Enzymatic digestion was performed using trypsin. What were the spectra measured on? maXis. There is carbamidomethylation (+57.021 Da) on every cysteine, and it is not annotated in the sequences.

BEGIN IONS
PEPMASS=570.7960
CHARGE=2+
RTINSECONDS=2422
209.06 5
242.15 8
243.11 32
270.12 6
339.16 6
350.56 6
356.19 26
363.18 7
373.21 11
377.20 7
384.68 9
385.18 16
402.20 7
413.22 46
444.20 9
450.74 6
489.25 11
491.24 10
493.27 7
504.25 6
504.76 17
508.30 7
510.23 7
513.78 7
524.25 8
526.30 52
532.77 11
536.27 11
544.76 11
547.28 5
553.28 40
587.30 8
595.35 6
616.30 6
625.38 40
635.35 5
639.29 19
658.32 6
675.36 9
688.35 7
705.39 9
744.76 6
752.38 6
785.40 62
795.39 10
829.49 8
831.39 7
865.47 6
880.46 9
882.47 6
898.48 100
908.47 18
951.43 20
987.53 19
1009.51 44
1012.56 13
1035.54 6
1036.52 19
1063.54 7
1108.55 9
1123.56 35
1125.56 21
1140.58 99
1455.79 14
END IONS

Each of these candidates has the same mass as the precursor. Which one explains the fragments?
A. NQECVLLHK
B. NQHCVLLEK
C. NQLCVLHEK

Answer: C, NQLCVLHEK. Counting the matched b and y ions gives 3 for A, 3 for B and 8 for C.

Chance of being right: 99%
Matched peaks: 243.11 is b(2) | 339.16 is b(3)-NH3 | 356.19 is b(3) | 384.68 is y(6)-NH3++ | 413.22 is y(3) | 504.76 is y(8)-H2O++ | 508.30 is y(4)-H2O | 513.78 is y(8)++ | 526.30 is y(4) | 625.38 is y(5) | 785.40 is y(6) | 880.46 is y(7)-H2O | 898.48 is y(7) | 1009.51 is y(8)-NH3 | 1140.58 is precursor